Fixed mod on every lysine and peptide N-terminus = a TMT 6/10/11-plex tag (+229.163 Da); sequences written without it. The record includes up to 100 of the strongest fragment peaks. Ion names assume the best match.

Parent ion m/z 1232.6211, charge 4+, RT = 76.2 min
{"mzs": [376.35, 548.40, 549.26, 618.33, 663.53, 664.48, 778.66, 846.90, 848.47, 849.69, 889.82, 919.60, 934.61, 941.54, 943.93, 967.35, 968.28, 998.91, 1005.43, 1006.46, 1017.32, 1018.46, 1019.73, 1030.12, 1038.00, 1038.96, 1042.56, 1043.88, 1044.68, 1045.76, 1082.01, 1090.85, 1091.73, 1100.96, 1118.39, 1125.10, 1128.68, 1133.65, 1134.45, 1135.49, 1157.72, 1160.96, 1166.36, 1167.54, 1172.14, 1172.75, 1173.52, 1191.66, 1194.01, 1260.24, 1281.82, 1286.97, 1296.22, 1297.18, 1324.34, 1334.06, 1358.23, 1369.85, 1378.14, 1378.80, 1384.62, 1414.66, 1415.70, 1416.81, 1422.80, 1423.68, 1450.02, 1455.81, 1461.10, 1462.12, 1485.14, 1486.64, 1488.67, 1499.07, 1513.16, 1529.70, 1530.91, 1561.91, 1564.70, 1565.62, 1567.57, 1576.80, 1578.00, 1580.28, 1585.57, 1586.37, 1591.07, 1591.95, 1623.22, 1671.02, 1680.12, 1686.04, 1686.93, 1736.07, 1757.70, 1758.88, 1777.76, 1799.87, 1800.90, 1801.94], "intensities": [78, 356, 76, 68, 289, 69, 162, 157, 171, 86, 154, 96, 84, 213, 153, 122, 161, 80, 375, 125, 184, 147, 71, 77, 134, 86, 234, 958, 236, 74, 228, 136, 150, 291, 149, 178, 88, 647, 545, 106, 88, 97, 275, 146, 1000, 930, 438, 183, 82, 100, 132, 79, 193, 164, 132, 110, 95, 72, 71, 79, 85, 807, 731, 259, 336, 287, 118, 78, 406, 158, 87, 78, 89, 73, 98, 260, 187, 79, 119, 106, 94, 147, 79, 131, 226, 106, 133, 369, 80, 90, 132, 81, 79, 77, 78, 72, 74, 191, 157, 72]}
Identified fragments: {"376.35": "y1", "548.40": "y3", "549.26": "y3 M+1", "618.33": "b4", "663.53": "y4", "664.48": "y4 M+1", "848.47": "b6", "919.60": "b7", "941.54": "y6", "1005.43": "b22+++", "1017.32": "b16++", "1042.56": "y7", "1043.88": "b23+++", "1090.85": "b17++", "1133.65": "b9", "1160.96": "y24+++", "1172.14": "b27+++", "1414.66": "y10", "1415.70": "y10 M+1", "1422.80": "b33+++", "1461.10": "b34+++", "1529.70": "y11", "1576.80": "b14", "1578.00": "b14 M+1", "1757.70": "b27++", "1799.87": "y14", "1800.90": "y14 M+1"}
Proposed peptides:
#1 GETTTEAVDAATAEKVFKQYANDNGVDGEWTYDDATK | 99%
Modifications: only the fixed ones | Error: +1.2 ppm | Protein: Immunoglobulin G-binding protein G (spg, P06654) | Location: 240-276 | Order not fixed by the main ion series: G1-T4, T5-E6, V8-D9, A10-A13, K15-V16, K18-N22, N24-V26, G28-W30, Y32-D33, A35-T36

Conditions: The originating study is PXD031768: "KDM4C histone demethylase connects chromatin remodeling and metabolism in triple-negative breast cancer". The sample derives from Homo sapiens. Recorded for this sample: extract: KDM4C chromatin immunoprecipitation (RIME). Cleavage enzyme: trypsin. The instrument in this experiment was LTQ Orbitrap Velos; ions were fragmented by CID. MS2 resolution: low (0.5 m/z tolerance).